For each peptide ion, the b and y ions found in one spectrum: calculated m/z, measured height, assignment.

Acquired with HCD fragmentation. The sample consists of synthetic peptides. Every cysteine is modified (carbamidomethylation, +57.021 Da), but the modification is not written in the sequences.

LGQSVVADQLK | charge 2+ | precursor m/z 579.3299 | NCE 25
    MZ 673.388; intensity 100; assignment y6
    MZ 485.272; intensity 62; assignment b5
    MZ 574.320; intensity 53; assignment y5
    MZ 859.488; intensity 51; assignment y8
    MZ 299.171; intensity 42; assignment b3
    MZ 494.277; intensity 28; assignment y9²⁺
    MZ 772.456; intensity 26; assignment y7
    MZ 503.282; intensity 20; assignment y4
    MZ 386.203; intensity 16; assignment b4
    MZ 1044.568; intensity 14; assignment y10
    MZ 171.113; intensity 12; assignment b2
    MZ 147.113; intensity 9; assignment y1
    MZ 388.255; intensity 7; assignment y3
    MZ 584.340; intensity 6; assignment b6
    MZ 260.197; intensity 5; assignment y2
    MZ 522.788; intensity 5; assignment y10²⁺
    MZ 987.547; intensity 3; assignment y9
    MZ 337.198; intensity 2; assignment y6²⁺
    MZ 655.377; intensity 2; assignment b7
    MZ 1011.547; intensity 2; assignment b10

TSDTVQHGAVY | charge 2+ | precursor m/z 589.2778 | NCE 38
    MZ 182.081; intensity 100; assignment y1
    MZ 189.087; intensity 73; assignment b2
    MZ 897.406; intensity 48; assignment b9
    MZ 546.267; intensity 46; assignment y5
    MZ 826.369; intensity 33; assignment b8
    MZ 304.114; intensity 28; assignment b3
    MZ 281.150; intensity 23; assignment y2
    MZ 405.162; intensity 15; assignment b4
    MZ 769.348; intensity 13; assignment b7
    MZ 989.469; intensity 10; assignment y9
    MZ 385.177; intensity 8; assignment b7²⁺
    MZ 504.230; intensity 8; assignment b5
    MZ 874.442; intensity 7; assignment y8
    MZ 632.289; intensity 6; assignment b6
    MZ 674.326; intensity 6; assignment y6
    MZ 773.394; intensity 6; assignment y7
    MZ 1076.501; intensity 6; assignment y10
    MZ 413.688; intensity 5; assignment b8²⁺
    MZ 996.474; intensity 5; assignment b10
    MZ 449.207; intensity 4; assignment b9²⁺

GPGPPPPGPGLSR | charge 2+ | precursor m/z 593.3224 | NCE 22
    MZ 487.775; intensity 100; assignment y10²⁺
    MZ 516.285; intensity 89; assignment y11²⁺
    MZ 877.489; intensity 67; assignment y9
    MZ 309.156; intensity 31; assignment b4
    MZ 780.436; intensity 29; assignment y8
    MZ 439.248; intensity 19; assignment y9²⁺
    MZ 1031.563; intensity 18; assignment y11
    MZ 155.081; intensity 17; assignment b2
    MZ 406.208; intensity 14; assignment b5
    MZ 564.812; intensity 11; assignment y12²⁺
    MZ 683.383; intensity 8; assignment y7
    MZ 503.261; intensity 6; assignment b6
    MZ 212.103; intensity 5; assignment b3
    MZ 529.309; intensity 4; assignment y5
    MZ 262.151; intensity 2; assignment y2
    MZ 390.722; intensity 2; assignment y8²⁺
    MZ 974.542; intensity 2; assignment y10
    MZ 657.336; intensity 1; assignment b8

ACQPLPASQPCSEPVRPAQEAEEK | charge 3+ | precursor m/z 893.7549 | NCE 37
    MZ 232.075; intensity 100; assignment b2
    MZ 1726.807; intensity 91; assignment y15
    MZ 863.907; intensity 81; assignment y15²⁺
    MZ 1055.497; intensity 77; assignment y19²⁺
    MZ 1253.648; intensity 59; assignment y11
    MZ 360.134; intensity 38; assignment b3
    MZ 276.155; intensity 21; assignment y2
    MZ 476.235; intensity 18; assignment y4
    MZ 901.426; intensity 18; assignment y8
    MZ 457.186; intensity 15; assignment b4
    MZ 1057.527; intensity 15; assignment y9
    MZ 147.113; intensity 14; assignment y1
    MZ 971.452; intensity 14; assignment y17²⁺
    MZ 1469.723; intensity 13; assignment y13
    MZ 1382.691; intensity 11; assignment y12
    MZ 605.278; intensity 10; assignment y5
    MZ 1006.971; intensity 9; assignment y18²⁺
    MZ 1160.566; intensity 9; assignment y21²⁺
    MZ 405.198; intensity 8; assignment y3
    MZ 627.328; intensity 8; assignment y11²⁺
    MZ 1629.754; intensity 8; assignment y14
    MZ 735.365; intensity 6; assignment y13²⁺
    MZ 1112.039; intensity 6; assignment y20²⁺
    MZ 367.172; intensity 5; assignment y6²⁺
    MZ 570.270; intensity 5; assignment b5
    MZ 815.380; intensity 5; assignment y14²⁺
    MZ 1854.865; intensity 3; assignment y16

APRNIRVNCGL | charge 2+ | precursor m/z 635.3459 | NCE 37
    MZ 945.493; intensity 100; assignment y8
    MZ 599.827; intensity 75; assignment y10²⁺
    MZ 551.301; intensity 45; assignment y9²⁺
    MZ 831.451; intensity 45; assignment y7
    MZ 325.198; intensity 40; assignment b3
    MZ 349.154; intensity 40; assignment y3
    MZ 354.717; intensity 35; assignment b6²⁺
    MZ 461.272; intensity 35; assignment b8²⁺
    MZ 569.799; intensity 35; assignment b10²⁺
    MZ 189.123; intensity 30; assignment y2
    MZ 718.366; intensity 30; assignment y6
    MZ 552.325; intensity 25; assignment b5
    MZ 132.102; intensity 20; assignment y1
    MZ 169.097; intensity 15; assignment b2

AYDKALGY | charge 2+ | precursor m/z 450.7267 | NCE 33
    MZ 666.346; intensity 100; assignment y6
    MZ 182.081; intensity 92; assignment y1
    MZ 239.103; intensity 66; assignment y2
    MZ 478.230; intensity 33; assignment b4
    MZ 551.319; intensity 27; assignment y5
    MZ 235.108; intensity 22; assignment b2
    MZ 549.267; intensity 22; assignment b5
    MZ 829.409; intensity 16; assignment y7
    MZ 719.372; intensity 9; assignment b7
    MZ 423.224; intensity 8; assignment y4
    MZ 662.351; intensity 8; assignment b6
    MZ 350.135; intensity 7; assignment b3
    MZ 352.187; intensity 7; assignment y3
    MZ 415.208; intensity 4; assignment y7²⁺

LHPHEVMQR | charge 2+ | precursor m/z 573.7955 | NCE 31
    MZ 896.441; intensity 100; assignment y7
    MZ 251.150; intensity 51; assignment b2
    MZ 448.724; intensity 34; assignment y7²⁺
    MZ 400.198; intensity 12; assignment y6²⁺
    MZ 662.329; intensity 9; assignment y5
    MZ 799.388; intensity 7; assignment y6
    MZ 517.253; intensity 5; assignment y8²⁺
    MZ 533.286; intensity 4; assignment y4
    MZ 175.119; intensity 2; assignment y1
    MZ 434.218; intensity 1; assignment y3

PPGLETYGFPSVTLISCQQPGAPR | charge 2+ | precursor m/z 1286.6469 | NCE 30
    MZ 1610.832; intensity 100; assignment y15
    MZ 962.462; intensity 62; assignment b9
    MZ 494.261; intensity 58; assignment b5
    MZ 497.283; intensity 54; assignment y5
    MZ 1000.463; intensity 46; assignment y9
    MZ 365.218; intensity 38; assignment b4
    MZ 1327.679; intensity 38; assignment y12
    MZ 272.172; intensity 21; assignment y2
    MZ 595.309; intensity 21; assignment b6
    MZ 758.372; intensity 21; assignment b7
    MZ 1238.120; intensity 21; assignment y23²⁺
    MZ 252.134; intensity 17; assignment b3
    MZ 1113.547; intensity 17; assignment y10
    MZ 1814.922; intensity 17; assignment y17
    MZ 815.393; intensity 12; assignment b8
    MZ 1226.631; intensity 12; assignment y11
    MZ 1513.779; intensity 12; assignment y14
    MZ 753.400; intensity 4; assignment y7
    MZ 913.431; intensity 4; assignment y8
    MZ 1245.615; intensity 4; assignment b12
    MZ 1757.900; intensity 4; assignment y16
    MZ 1977.985; intensity 4; assignment y18